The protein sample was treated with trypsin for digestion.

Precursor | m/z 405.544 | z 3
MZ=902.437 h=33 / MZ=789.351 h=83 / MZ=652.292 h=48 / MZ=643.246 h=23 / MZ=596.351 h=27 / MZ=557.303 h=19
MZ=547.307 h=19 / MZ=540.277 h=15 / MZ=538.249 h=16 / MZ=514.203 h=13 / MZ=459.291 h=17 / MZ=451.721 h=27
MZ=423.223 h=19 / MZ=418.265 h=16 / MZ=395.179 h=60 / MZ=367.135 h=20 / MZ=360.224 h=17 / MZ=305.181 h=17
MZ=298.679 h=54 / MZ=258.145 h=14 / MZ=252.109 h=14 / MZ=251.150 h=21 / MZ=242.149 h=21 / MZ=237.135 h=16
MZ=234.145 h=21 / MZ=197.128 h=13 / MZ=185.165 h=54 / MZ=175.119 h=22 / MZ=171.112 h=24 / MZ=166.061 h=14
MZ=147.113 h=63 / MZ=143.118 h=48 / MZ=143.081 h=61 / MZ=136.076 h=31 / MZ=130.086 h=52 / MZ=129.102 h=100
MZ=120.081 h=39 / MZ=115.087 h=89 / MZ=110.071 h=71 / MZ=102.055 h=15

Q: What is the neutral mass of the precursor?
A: 1213.610 Da; that is (m/z − 1.00728) times 3.

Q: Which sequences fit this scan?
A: AAAVIHNDFEK
Estimated confidence: 99%

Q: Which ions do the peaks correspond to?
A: 102.06 imm. E, 110.07 imm. H, 115.09 a(2), 120.08 imm. F, 129.10 y(1)-H2O, 130.09 y(1)-NH3, 143.08 b(2), 143.12 AV-CO internal, 147.11 y(1), 171.11 AV internal, 242.15 AAV internal, 251.15 IH internal, 252.11 HN internal, 258.15 y(2)-H2O, 367.14 HND internal, 395.18 y(6)²⁺, 423.22 y(3), 451.72 y(7)²⁺, 514.20 HNDF internal, 538.25 y(4), 652.29 y(5), 789.35 y(6), 902.44 y(7)

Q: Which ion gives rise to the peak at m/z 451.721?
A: m/z 451.721 corresponds to y(7)²⁺, i.e. the last 7 residues (IHNDFEK), charge 2+.

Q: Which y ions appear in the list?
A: y1, y3, y4, y5, y6 and y7.

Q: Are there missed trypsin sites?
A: No, none.

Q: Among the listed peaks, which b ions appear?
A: b2.